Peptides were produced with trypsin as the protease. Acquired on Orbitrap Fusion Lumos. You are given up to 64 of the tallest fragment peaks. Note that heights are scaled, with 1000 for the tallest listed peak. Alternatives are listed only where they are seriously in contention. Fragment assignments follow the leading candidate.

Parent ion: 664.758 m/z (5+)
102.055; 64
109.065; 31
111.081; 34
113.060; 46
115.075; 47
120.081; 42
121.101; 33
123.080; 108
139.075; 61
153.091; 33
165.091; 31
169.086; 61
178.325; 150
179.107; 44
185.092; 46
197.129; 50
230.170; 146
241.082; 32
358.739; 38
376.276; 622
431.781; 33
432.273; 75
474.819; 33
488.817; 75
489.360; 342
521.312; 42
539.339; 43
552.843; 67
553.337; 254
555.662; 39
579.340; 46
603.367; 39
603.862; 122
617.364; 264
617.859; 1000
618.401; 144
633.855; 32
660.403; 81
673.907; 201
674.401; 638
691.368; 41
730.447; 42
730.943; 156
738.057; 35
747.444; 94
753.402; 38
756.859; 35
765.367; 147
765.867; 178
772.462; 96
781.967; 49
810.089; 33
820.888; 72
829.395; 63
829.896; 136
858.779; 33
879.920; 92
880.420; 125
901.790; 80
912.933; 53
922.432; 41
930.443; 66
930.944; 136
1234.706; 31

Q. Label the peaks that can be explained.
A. y1 376.28 | y2 489.36 | y3 618.40 | y4 747.44 | y10^2 765.37 | y11^2 829.40 | y12^2 879.92 | y13^2 930.44 | b2^2 358.74 | b3^2 432.27 | b4^2 488.82 | b5^2 553.34 | b6 1234.71 | b6^2 617.86 | b7^2 674.40 | b8^2 730.94 | y10-NH3^2 756.86 | y11-NH3^2 820.89 | b9-H2O^2 772.46 | imm(E) 102.06 | imm(F) 120.08 | whole tag 230.17 | y10^2 M+1 765.87 | y12^2 M+1 880.42 | y13^2 M+1 930.94

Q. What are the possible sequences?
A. (+229.16)-K(+229.16)Q(+0.98)FLEELLTTQC(+45.99)DRFSQEEIK(+229.16) - near certain, 98%

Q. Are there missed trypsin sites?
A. Yes: after K1 and R14 (2 in all).

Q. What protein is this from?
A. Myosin regulatory light chain 11 (Myl11, P97457), residues 117 to 137; the same sequence is also encoded elsewhere (other genes: 1).